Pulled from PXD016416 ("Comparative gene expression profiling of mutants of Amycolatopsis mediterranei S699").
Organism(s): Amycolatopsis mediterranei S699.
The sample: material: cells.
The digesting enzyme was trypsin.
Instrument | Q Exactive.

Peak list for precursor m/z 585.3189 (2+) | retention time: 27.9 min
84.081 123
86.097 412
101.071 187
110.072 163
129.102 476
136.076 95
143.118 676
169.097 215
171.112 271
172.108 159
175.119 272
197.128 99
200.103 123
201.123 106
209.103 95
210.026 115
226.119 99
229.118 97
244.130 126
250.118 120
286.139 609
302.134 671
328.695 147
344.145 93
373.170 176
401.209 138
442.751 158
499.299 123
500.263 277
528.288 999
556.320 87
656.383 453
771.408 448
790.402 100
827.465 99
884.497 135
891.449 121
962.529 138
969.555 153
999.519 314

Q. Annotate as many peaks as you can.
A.
* 175.12 = y1
* 528.29 = y5
* 656.38 = y6
* 328.70 = y6^2
* 771.41 = y7
* 884.50 = y8
* 442.75 = y8^2
* 999.52 = y9
* 500.26 = y9^2
* 171.11 = b2
* 286.14 = b3
* 143.12 = a2
* 201.12 = internal ID-CO
* 229.12 = internal ID
* 244.13 = internal DK
* 344.15 = internal DLD
* 84.08 = imm K-NH3
* 86.10 = imm L/I

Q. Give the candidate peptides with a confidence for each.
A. GIDLDKPNAAR (very high, 99%)

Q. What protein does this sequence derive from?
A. S-adenosyl methyltransferase (RAM_40525, A0A9R0P590), residues 10 to 20.

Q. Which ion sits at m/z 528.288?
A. m/z 528.288 is due to y5, that is, the last 5 residues (PNAAR), charge 1+.